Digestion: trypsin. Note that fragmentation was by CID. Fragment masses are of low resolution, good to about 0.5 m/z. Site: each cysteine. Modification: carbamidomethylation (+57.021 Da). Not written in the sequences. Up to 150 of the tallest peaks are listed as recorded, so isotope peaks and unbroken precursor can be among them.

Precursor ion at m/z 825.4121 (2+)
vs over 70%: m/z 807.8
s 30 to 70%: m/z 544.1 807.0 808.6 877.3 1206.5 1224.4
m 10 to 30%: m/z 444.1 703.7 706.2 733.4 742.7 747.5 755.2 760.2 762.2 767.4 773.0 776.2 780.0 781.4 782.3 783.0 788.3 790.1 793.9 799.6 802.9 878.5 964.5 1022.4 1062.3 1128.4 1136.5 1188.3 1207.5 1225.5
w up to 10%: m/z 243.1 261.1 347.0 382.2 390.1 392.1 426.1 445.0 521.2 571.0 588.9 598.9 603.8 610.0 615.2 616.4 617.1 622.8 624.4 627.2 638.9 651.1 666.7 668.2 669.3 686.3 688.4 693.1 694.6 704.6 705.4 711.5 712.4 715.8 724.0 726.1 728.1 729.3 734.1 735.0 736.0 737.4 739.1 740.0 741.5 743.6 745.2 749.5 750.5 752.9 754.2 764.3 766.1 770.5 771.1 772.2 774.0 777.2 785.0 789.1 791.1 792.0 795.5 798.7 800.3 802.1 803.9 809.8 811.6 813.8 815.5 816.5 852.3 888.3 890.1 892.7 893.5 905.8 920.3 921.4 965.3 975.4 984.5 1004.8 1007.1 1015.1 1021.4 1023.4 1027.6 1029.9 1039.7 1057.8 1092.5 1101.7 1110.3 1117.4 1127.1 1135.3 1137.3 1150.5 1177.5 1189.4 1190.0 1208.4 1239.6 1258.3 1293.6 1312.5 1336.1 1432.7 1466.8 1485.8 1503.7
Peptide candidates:
- SPGPSPYSPPPAAPEAK	0.99
Calculated mass: 1648.8097 Da | Error: -0.0 ppm | Matched intensity: 18% | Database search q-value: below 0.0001 | Measured neutral mass: 1648.810 Da | Order not shown by the fragments: S1-P2, G3-S5, P6-Y7, P9-A13, E15-A16
Fragment matches:
mz,ion
347.0,y3 +EAK
444.1,y4 +P
877.3,y9
964.5,y10 +S
1224.4,y12 +PY
733.4,y15++ +GPS
686.3,b7
1206.5,b13
1503.7,b16 +PEA
762.2,y8-H2O
668.2,b7-H2O
755.2,b8-H2O
852.3,b9-H2O
1117.4,b12-H2O
445.0,y4 iso1
669.3,b7-H2O iso1
965.3,y10 iso1
1225.5,y12 iso1